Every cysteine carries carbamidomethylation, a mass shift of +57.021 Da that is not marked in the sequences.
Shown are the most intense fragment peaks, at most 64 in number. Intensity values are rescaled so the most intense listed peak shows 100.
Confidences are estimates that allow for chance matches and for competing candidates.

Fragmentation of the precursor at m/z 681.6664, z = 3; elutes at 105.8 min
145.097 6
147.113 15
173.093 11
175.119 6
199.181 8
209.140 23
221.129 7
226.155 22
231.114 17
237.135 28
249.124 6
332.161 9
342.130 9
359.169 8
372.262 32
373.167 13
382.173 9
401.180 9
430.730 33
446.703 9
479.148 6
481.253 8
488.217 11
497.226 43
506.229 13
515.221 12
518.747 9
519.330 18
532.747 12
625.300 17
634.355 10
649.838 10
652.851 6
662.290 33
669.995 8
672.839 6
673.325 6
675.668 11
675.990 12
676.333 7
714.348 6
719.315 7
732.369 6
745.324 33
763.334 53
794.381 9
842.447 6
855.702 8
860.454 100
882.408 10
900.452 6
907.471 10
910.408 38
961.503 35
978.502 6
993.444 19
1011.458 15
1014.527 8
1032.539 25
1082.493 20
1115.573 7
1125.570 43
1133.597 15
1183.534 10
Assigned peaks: 147.113 is y1 | 372.262 is y3 | 519.330 is y4 | 634.355 is y5 | 860.454 is y7 | 430.730 is y7^2 | 961.503 is y8 | 481.253 is y8^2 | 1032.539 is y9 | 1133.597 is y10 | 401.180 is b3 | 515.221 is b5 | 662.290 is b6 | 763.334 is b7 | 382.173 is b7^2 | 910.408 is b8 | 1011.458 is b9 | 506.229 is b9^2 | 1082.493 is b10 | 1183.534 is b11 | 842.447 is y7-18 | 1014.527 is y9-18 | 1115.573 is y10-18 | 745.324 is b7-18 | 373.167 is b7-18^2 | 446.703 is b8-18^2 | 993.444 is b9-18 | 497.226 is b9-18^2 | 532.747 is b10-18^2 | 882.408 is a8 | 675.668 is precursor-18^3 | 675.990 is precursor-17^3 | 145.097 is int. TA-28 | 173.093 is int. TA | 221.129 is int. FT-28 | 226.155 is int. PK | 231.114 is int. FT-18 | 249.124 is int. FT | 342.130 is int. PED | 714.348 is int. PEDFPK
Call: REDGGFTFTATPEDFPKK
Confidence: confident
Mods: none; Formula: C92H135N23O30; Precursor mass error: +1.4 ppm; Cleavages seen: 12 of 17; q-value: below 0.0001; Protein: Transducin beta-like protein 2 (Tbl2, Q9R099); Position in protein: 165-182; Precursor neutral mass: 2041.977 Da; Residues whose order the peaks leave open: R1-D3, P12-E13, P16-K17

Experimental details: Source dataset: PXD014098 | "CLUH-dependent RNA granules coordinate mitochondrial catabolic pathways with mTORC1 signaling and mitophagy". This one is from Mus musculus. Experimental condition: material: primary hepatocytes; genotype: liver-specific Cluh knockout. The digest was prepared with trypsin. The mass spectrometer used was Q Exactive, with HCD as the fragmentation method.